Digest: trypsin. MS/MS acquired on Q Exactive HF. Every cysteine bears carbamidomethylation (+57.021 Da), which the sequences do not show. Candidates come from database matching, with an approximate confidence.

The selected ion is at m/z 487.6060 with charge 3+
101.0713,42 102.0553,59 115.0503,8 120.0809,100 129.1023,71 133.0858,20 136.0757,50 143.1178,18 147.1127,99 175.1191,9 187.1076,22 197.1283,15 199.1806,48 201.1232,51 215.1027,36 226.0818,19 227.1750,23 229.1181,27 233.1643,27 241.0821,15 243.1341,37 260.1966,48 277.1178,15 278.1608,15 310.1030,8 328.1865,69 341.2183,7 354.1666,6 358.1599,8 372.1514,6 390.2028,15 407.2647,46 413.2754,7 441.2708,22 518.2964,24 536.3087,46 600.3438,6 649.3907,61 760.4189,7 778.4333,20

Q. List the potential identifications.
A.
#1 VDLLNQEIEFLK (prob. 99%)

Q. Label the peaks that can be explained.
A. 101.07: imm. Q, 102.06: imm. E, 120.08: imm. F, 129.10: y1-H2O, 147.11: y1, 187.11: a2, 199.18: internal LL-CO, 201.12: internal DL-CO, 215.10: b2, 227.18: internal LL, 229.12: internal DL, 243.13: internal EI, 260.20: y2, 277.12: internal EF, 328.19: b3, 341.22: internal LLN, 372.15: internal NQE, 390.20: internal IEF, 407.26: y3, 413.28: a4, 441.27: b4, 518.30: y4-H2O, 536.31: y4, 649.39: y5, 760.42: y6-H2O, 778.43: y6

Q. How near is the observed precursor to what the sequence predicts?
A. The calculated value is m/z 487.6047, and the resulting error is +2.7 ppm.

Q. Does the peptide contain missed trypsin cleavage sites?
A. The peptide contains none.

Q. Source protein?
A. Keratin, type II cytoskeletal 2 epidermal (KRT2, P35908, Homo sapiens), residues 303 to 314.

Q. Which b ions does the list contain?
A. b2, b3 and b4.